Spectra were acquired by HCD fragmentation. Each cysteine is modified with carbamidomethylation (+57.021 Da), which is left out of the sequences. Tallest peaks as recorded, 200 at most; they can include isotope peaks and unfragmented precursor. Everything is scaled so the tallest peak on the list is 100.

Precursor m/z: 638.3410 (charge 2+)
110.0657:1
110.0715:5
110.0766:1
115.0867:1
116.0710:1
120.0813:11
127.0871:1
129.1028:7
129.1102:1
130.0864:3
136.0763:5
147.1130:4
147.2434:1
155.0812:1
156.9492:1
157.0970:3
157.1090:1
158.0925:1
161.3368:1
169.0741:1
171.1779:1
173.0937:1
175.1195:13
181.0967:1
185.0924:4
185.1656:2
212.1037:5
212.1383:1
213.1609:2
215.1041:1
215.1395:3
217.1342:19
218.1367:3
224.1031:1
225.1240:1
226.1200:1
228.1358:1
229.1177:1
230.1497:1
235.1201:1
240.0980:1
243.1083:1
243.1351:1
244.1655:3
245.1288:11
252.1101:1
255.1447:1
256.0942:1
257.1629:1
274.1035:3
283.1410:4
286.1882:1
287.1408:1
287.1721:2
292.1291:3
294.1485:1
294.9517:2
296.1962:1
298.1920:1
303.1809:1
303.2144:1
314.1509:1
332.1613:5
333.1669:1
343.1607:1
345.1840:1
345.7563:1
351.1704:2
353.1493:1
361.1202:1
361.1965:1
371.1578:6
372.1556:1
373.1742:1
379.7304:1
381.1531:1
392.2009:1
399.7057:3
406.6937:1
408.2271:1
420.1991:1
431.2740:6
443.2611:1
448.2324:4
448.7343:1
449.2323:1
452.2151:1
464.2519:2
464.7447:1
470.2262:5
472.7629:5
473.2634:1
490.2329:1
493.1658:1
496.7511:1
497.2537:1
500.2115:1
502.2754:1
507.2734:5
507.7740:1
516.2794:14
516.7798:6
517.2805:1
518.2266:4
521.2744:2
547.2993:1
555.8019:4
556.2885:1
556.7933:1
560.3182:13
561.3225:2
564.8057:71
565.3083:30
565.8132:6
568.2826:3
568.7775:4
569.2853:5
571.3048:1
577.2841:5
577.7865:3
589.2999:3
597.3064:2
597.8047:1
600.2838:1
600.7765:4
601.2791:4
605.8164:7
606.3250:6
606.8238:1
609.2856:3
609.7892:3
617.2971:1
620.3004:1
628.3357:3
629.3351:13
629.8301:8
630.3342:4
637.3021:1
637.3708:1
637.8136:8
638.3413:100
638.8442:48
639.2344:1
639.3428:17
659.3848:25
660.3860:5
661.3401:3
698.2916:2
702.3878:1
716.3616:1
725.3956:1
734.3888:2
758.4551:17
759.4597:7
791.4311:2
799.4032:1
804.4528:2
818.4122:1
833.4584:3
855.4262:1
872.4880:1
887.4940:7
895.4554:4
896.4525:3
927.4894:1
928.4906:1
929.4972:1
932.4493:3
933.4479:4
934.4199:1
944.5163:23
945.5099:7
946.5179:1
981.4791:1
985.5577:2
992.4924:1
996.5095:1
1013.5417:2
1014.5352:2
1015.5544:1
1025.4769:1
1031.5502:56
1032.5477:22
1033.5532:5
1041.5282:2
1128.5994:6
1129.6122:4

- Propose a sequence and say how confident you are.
  1. FPSGEVVEQKR: 99%

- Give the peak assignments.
  120.0813 [immonium F] | 157.0970 [int. PS-28] | 157.1090 [y1-18] | 158.0925 [y1-17] | 175.1195 [y1] | 185.0924 [int. PS] | 217.1342 [a2] | 218.1367 [a2 13C] | 229.1177 [int. EV] | 245.1288 [b2] | 256.0942 [int. SGE-18] | 257.1629 [int. QK] | 274.1035 [int. SGE] | 286.1882 [y2-17] | 303.2144 [y2] | 314.1509 [b3-18] | 332.1613 [b3] | 333.1669 [b3 13C] | 371.1578 [int. PSGE] | 373.1742 [int. SGEV] | 379.7304 [y6(2+)] | 431.2740 [y3] | 464.2519 [y8-17(2+)] | 470.2262 [int. PSGEV] | 472.7629 [y8(2+)] | 473.2634 [y8(2+) 13C] | 490.2329 [a5] | 500.2115 [b5-18] | 507.2734 [y9-18(2+)] | 507.7740 [y9-18(2+) 13C] | 516.2794 [y9(2+)] | 516.7798 [y9(2+) 13C] | 517.2805 [y9(2+) 13C2] | 518.2266 [b5] | 555.8019 [y10-18(2+)] | 556.2885 [y10-17(2+)] | 556.7933 [y10-17(2+) 13C] | 560.3182 [y4] | 561.3225 [y4 13C] | 564.8057 [y10(2+)] | 565.3083 [y10(2+) 13C] | 565.8132 [y10(2+) 13C2] | 589.2999 [a6] | 617.2971 [b6] | 629.3351 [prec-18(2+)] | 638.3413 [prec(2+)] | 638.8442 [prec(2+) 13C] | 639.3428 [prec(2+) 13C2] | 659.3848 [y5] | 660.3860 [y5 13C] | 716.3616 [b7] | 758.4551 [y6] | 759.4597 [y6 13C] | 887.4940 [y7] | 927.4894 [y8-17] | 944.5163 [y8] | 1013.5417 [y9-18] | 1031.5502 [y9] | 1032.5477 [y9 13C] | 1033.5532 [y9 13C2] | 1128.5994 [y10] | 1129.6122 [y10 13C]

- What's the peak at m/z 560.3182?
  m/z 560.3182 is assigned as y4, that is, the last 4 residues (EQKR), charge 1+.